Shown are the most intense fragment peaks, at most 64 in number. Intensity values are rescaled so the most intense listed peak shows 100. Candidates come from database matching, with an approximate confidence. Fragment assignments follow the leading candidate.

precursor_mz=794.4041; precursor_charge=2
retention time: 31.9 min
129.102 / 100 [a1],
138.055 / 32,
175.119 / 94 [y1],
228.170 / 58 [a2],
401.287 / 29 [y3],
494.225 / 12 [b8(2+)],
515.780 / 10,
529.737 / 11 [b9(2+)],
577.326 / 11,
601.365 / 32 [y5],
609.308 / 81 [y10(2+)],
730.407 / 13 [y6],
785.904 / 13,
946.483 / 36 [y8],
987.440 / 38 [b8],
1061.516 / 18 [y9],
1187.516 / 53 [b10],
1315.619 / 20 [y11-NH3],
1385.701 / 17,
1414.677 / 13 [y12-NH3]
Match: [Carbamidomethyl]-VVDRDSEEAEIIR
Confidence: 70%
Precursor neutral mass: 1586.794 Da

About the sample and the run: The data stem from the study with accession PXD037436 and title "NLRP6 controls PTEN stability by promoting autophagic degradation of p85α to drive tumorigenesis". Biological source: Homo sapiens. The study examines how NLRP6 regulates PTEN stability through autophagic degradation of p85α. NLRP6-neighbouring proteins were identified by APEX2 proximity labelling with streptavidin enrichment. Ubiquitination of p85α was detected by anti-Flag immunoprecipitation of Flag-tagged p85α followed by GeLC-MS/MS. The single run provided is the p85α ubiquitination analysis. Sample details: treatment: Flag-p85α plasmid transfection; extract: anti-Flag immunoprecipitation, SDS-PAGE in-gel digest. Protease used: trypsin. The spectra come from Q Exactive, and fragmentation was by HCD.